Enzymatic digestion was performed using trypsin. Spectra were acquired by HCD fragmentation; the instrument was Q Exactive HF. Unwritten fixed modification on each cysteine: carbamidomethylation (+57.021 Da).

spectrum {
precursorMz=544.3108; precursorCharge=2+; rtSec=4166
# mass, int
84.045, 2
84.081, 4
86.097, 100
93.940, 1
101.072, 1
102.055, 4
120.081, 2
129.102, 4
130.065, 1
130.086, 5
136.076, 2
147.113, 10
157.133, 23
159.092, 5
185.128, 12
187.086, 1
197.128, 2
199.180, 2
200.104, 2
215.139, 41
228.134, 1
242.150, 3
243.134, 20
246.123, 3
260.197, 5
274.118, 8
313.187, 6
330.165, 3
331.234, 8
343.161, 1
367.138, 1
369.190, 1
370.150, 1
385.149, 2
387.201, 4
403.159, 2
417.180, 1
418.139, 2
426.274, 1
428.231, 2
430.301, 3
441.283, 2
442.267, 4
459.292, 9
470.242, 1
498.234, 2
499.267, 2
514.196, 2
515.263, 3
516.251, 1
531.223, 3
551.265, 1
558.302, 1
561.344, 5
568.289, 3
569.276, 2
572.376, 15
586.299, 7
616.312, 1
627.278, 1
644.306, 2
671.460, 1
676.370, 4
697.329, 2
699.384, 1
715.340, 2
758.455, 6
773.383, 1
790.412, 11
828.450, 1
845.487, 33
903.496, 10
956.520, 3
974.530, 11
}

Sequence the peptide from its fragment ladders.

Neutral precursor mass: 1086.607 Da, from m/z 544.3108 at charge 2+.

y ladder from the C-terminus, baseline water + proton = 19.018:
y1 147.113: +128.095 = K
y2 260.197: +113.084 = L/I
y4 430.301: +170.104 = maybe A + V, or G + L/I; order not shown
y5 561.344: +131.043 = M
y6 676.370: +115.026 = D
y7 790.412: +114.042 = N
y8 903.496: +113.084 = L/I
The gap from the last y ion to the whole peptide (MH+) is 184.12, which corresponds to maybe A + L/I; order not shown

b series | from N-terminus | start H+ (1.007):
b2 185.128: +184.121 = maybe A + L/I; order not shown
b? 715.340: +530.212 = residues left unassigned
From the end of the b ladder to the whole peptide (MH+, less water): 354.26 = residues left unassigned

Between the cleavages of b 715.340 and y 430.301, by the precursor mass: 57.02 = G
Between the cleavages of b 715.340 and y 260.197, by the precursor mass: 113.08 = L/I

From these steps alone: {184.121}LNDMGLLK. Read L as L or I.

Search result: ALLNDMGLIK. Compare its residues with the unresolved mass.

Gap 184.121 -> AL (184.121)
Peptide mass: 1086.611 Da (calculated).

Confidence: almost certain, 98%
Annotation: 86.097 -> imm(L/I), 157.133 -> a2, 185.128 -> b2, 790.412 -> y7, 903.496 -> y8, 147.113 -> y1, 260.197 -> y2, 130.086 -> y1-NH3, 561.344 -> y5, 676.370 -> y6, 84.081 -> imm(K-NH3), 129.102 -> y1-H2O, 430.301 -> y4, 715.340 -> b7, 697.329 -> b7-H2O, 418.139 -> internal NDMG, 228.134 -> internal LN, 773.383 -> y7-NH3, 343.161 -> internal LND, 417.180 -> internal DMGL
Probable second peptide in the scan: IESWLQAIK (2+), giving 243.134 -> b2, 330.165 -> b3, 331.234 -> y3, 459.292 -> y4, 572.376 -> y5, 758.455 -> y6, 845.487 -> y7, 974.530 -> y8